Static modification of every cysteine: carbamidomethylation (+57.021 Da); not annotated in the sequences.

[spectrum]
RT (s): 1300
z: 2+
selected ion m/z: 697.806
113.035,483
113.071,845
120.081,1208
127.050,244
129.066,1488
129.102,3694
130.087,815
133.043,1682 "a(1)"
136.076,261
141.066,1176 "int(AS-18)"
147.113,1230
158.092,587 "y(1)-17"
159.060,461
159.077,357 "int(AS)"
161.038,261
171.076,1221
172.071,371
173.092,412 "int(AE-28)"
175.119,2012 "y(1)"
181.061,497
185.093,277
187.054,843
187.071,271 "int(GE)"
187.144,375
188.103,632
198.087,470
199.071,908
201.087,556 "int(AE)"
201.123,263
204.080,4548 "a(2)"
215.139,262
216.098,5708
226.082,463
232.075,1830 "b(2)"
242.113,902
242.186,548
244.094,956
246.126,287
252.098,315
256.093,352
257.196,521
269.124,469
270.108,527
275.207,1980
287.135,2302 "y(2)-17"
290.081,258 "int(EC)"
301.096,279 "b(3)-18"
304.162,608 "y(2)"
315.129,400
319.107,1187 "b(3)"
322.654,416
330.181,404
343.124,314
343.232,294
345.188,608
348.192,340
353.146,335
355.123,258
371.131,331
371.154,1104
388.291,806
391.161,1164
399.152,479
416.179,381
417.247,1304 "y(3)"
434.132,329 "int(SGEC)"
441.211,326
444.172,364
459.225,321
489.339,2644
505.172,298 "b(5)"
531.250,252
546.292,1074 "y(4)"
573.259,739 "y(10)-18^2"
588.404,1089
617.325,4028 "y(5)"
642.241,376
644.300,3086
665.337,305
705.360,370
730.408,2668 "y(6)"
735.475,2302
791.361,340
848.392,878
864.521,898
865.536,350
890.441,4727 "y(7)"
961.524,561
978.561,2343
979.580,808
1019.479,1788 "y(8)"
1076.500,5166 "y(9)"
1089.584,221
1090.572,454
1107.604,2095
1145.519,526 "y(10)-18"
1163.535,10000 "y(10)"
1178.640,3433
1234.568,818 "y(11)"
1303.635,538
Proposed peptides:
* CASGECIAEIER: high
PTMs: only the fixed ones
Theoretical neutral mass: 1393.5966 Da
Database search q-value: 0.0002
Observed mass: 1393.597 Da
Order not fixed by the main ion series: none
Probable second peptide in the scan: TNAENEFVTIKK (2+, m/z 697.37): y(1) 147.113; b(2) 216.098; y(2) 275.207; y(3) 388.291; b(4) 416.179; y(4) 489.339; y(5) 588.404; y(6) 735.475; y(7) 864.521; y(8) 978.561; y(9) 1107.604; y(10) 1178.640

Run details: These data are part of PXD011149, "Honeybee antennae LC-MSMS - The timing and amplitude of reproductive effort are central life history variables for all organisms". The origin of the sample is Apis mellifera. Nurse bee antennae homogenized in liquid nitrogen, urea/thiourea/CHAPS lysis, trypsin digestion, high pH reversed-phase fractionation into 7 fractions; nano-LC-MS/MS on Q Exactive HF with EASY-nLC 1200; label-free quantification in PEAKS. Peptides were produced with trypsin as the protease.